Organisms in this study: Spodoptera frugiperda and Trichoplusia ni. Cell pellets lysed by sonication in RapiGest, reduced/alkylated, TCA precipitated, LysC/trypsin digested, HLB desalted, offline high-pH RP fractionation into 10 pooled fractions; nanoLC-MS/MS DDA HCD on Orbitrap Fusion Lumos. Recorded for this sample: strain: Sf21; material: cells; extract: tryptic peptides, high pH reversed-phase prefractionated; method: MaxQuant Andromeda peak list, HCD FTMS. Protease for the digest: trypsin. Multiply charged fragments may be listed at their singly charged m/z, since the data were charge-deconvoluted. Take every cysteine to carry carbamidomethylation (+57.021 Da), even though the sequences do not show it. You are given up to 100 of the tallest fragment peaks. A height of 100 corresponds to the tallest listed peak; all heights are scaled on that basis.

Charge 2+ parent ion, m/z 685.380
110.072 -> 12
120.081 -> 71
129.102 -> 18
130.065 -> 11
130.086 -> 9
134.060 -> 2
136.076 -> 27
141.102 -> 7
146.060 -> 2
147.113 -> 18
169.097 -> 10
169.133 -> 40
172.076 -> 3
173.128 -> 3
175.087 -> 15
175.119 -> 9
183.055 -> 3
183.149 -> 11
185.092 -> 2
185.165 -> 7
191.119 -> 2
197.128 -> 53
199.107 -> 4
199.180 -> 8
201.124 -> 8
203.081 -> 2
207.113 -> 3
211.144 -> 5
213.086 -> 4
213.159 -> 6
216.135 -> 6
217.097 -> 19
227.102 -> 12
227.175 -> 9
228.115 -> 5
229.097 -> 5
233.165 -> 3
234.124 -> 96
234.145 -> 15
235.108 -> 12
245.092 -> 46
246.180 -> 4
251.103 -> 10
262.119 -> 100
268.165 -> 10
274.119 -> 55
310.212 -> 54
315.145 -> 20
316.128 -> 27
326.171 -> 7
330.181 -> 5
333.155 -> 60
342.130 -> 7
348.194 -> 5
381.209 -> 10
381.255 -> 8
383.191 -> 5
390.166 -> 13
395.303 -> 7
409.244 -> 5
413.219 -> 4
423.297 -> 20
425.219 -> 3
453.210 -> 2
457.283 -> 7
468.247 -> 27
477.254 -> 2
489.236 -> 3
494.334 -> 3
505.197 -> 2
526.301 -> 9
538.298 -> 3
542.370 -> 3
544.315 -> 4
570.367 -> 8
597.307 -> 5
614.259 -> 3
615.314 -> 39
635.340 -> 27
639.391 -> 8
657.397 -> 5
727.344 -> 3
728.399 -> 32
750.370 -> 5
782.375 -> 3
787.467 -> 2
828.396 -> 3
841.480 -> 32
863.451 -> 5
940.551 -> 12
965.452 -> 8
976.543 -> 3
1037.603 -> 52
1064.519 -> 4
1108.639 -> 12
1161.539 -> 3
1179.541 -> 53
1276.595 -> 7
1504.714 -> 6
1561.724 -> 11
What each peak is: 120.081 imm(F) | 129.102 y1-H2O | 130.086 y1-NH3 | 141.102 internal-AP-CO | 147.113 y1 | 169.097 internal-AP | 169.133 internal-PV-CO | 185.165 internal-VI-CO | 197.128 internal-PV | 199.180 internal-II-CO | 207.113 internal-FS-CO | 213.159 internal-VI | 216.135 y2-H2O | 217.097 internal-FS-H2O | 227.175 internal-II | 234.124 a2 | 234.145 y2 | 235.108 internal-FS | 245.092 b2-NH3 | 262.119 b2 | 268.165 internal-APV | 310.212 internal-PVI | 315.145 b3-H2O | 316.128 b3-NH3 | 330.181 internal-IFS-H2O | 333.155 b3 | 348.194 internal-IFS | 381.209 y3 | 423.297 internal-PVII | 468.247 y4 | 570.367 internal-PVIIF | 597.307 y5-H2O | 615.314 y5 | 657.397 internal-PVIIFS | 728.399 y6 | 841.480 y7 | 940.551 y8 | 1037.603 y9 | 1108.639 y10
Match: NFAPVIIFSFSK
Estimated probability: 99%
PTMs: none; Elemental formula: C68H100N14O16; Explained intensity: 68%; Bonds covered: 10 of 11